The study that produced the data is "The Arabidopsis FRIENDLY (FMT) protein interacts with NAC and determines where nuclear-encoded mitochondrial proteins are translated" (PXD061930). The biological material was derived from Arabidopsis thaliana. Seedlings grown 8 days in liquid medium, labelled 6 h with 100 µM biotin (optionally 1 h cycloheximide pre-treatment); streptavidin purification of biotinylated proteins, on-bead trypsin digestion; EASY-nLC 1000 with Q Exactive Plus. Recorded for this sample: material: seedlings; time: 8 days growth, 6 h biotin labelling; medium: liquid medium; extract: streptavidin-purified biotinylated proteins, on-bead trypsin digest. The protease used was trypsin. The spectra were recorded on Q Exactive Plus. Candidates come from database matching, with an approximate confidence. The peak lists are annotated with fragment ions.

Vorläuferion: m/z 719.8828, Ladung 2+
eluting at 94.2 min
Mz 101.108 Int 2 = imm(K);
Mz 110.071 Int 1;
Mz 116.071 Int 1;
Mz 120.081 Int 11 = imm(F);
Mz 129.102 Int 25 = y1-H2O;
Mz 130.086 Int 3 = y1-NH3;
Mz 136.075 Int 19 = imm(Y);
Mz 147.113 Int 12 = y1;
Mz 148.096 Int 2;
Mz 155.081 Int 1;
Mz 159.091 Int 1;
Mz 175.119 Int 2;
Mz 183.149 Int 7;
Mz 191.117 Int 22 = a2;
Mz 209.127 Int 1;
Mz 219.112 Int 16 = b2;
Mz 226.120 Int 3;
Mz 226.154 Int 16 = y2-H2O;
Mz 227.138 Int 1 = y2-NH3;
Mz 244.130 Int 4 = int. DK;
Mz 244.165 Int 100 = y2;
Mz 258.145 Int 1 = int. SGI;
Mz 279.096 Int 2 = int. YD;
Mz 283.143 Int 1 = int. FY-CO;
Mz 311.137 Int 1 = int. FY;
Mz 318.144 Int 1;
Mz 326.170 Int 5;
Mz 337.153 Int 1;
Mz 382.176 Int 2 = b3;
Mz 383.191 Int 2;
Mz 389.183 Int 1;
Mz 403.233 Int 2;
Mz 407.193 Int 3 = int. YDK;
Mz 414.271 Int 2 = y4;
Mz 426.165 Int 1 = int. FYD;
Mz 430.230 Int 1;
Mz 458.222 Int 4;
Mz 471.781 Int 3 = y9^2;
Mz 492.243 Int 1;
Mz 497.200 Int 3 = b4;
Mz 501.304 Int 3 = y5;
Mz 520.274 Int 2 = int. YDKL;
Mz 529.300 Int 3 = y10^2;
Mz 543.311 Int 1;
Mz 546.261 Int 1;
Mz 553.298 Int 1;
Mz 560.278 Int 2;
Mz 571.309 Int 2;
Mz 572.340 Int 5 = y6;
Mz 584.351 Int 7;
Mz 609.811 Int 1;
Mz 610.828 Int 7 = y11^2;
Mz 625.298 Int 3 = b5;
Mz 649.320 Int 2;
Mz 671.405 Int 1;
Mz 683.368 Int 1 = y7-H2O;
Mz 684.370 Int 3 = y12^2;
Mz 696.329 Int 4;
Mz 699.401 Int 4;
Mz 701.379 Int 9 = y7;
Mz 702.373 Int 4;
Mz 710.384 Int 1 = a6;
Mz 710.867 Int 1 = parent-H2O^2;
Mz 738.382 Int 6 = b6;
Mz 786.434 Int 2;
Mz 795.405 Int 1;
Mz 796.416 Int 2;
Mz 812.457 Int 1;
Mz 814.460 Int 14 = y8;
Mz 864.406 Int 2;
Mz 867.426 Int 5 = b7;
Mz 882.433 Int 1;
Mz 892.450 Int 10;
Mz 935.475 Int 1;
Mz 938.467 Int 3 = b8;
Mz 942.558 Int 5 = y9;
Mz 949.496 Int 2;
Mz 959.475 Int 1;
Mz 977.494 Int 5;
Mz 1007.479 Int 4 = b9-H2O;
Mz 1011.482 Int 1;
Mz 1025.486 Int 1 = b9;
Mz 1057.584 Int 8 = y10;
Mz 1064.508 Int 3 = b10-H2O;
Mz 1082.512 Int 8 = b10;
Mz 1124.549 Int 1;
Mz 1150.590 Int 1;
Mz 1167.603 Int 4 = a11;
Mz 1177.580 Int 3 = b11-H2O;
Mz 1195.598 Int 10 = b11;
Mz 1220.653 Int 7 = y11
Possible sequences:
* AFYDKLEASGIPK	0.99
PTMs: none
Formula: C67H103N15O20
Explained intensity: 78%
Precursor neutral mass: 1437.751 Da
Order taken from the database: none